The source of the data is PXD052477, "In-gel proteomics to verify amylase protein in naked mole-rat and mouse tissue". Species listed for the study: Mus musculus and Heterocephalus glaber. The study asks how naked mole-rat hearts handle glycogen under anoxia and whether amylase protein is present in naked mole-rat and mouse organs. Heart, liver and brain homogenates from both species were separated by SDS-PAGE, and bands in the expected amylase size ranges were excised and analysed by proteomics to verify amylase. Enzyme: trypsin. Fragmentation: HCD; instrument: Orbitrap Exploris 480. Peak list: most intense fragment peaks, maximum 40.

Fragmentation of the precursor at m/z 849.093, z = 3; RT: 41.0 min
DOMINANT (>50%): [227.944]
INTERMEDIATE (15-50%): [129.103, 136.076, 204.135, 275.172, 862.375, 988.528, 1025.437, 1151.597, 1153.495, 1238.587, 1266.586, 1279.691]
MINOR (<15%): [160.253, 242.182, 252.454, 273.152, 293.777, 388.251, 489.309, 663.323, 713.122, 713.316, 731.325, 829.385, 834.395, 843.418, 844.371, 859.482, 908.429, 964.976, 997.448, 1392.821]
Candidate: SRAEAESMYQIKYEELQTLAGK
P(correct): 99%
Other candidates: none found
PTMs: none
Explained intensity: 69%
Species: Heterocephalus glaber
Residues the ladder does not order: S1-S7, L16-Q17, G21-K22
Fragment matches: 129.103 is y1-H2O, 136.076 is Imm-Y, 204.135 is y2, 275.172 is y3, 388.251 is y4, 489.309 is y5, 713.316 is b7-H2O, 731.325 is b7, 843.418 is precursor-NH3^3+, 844.371 is b8-H2O, 859.482 is y8, 862.375 is b8, 908.429 is b15^2+, 988.528 is y9, 997.448 is a9, 1025.437 is b9, 1151.597 is y10, 1153.495 is b10, 1238.587 is a11, 1266.586 is b11, 1279.691 is y11